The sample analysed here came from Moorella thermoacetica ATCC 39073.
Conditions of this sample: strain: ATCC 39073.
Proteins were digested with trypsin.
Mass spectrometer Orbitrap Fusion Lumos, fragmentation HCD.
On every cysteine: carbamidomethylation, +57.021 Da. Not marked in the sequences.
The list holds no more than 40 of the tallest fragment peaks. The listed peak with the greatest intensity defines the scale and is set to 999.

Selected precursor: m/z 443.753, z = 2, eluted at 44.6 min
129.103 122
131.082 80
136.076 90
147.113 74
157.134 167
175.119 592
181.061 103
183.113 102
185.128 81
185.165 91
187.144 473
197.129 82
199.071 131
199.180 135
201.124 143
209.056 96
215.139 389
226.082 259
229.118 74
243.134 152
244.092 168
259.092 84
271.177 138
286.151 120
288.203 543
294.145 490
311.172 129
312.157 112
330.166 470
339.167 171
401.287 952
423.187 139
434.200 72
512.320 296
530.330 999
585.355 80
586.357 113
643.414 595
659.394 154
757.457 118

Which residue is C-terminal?
Arginine (R)

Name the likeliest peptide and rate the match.
ENLEILR
Chance of being right: 0.99
Other contenders: none found

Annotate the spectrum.
530.33 is y4 | 401.29 is y3 | 643.41 is y5 | 175.12 is y1 | 288.20 is y2 | 215.14 is int(LE-CO) | 512.32 is y4-H2O | 226.08 is b2-H2O | 339.17 is b3-H2O | 244.09 is b2 | 243.13 is int(LE) | 271.18 is y2-NH3 | 757.46 is y6